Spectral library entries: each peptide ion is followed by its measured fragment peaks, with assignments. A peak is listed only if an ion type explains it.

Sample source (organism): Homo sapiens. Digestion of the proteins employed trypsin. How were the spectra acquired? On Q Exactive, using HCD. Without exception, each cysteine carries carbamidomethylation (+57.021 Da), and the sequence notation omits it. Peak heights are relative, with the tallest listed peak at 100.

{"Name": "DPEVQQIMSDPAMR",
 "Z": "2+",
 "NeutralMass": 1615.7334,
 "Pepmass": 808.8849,
 "mz": [175.121, 185.094, 213.088, 324.126, 342.133, 413.210, 441.202, 474.255, 569.271, 676.313, 697.325, 792.408, 920.453, 1048.503, 1159.543, 1176.568, 1275.621],
 "relInt": [19, 13, 24, 9, 95, 16, 29, 100, 14, 19, 17, 8, 43, 39, 15, 57, 15],
 "ann": ["y1+", "a2+", "b2+", "b3-H2O+", "b3+", "a4+", "b4+", "y4+", "b5+", "y6+", "b6+", "b7-H2O+", "y8+", "y9+", "y10-NH3+", "y10+", "y11+"]}
Certainty: very strong, 99%

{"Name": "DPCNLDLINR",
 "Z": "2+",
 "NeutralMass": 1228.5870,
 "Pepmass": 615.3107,
 "mz": [86.098, 133.045, 175.121, 185.095, 213.089, 289.167, 373.123, 402.253, 487.173, 515.339, 557.797, 630.365, 743.458, 857.499, 1017.531],
 "relInt": [100, 28, 25, 33, 16, 14, 17, 13, 7, 28, 15, 40, 25, 39, 27],
 "ann": ["L/I immonium", "C(cam) immonium", "y1+", "a2+", "b2+", "y2+", "b3+", "y3+", "b4+", "y4+", "y9++", "y5+", "y6+", "y7+", "y8+"]}
Certainty: very strong, 99%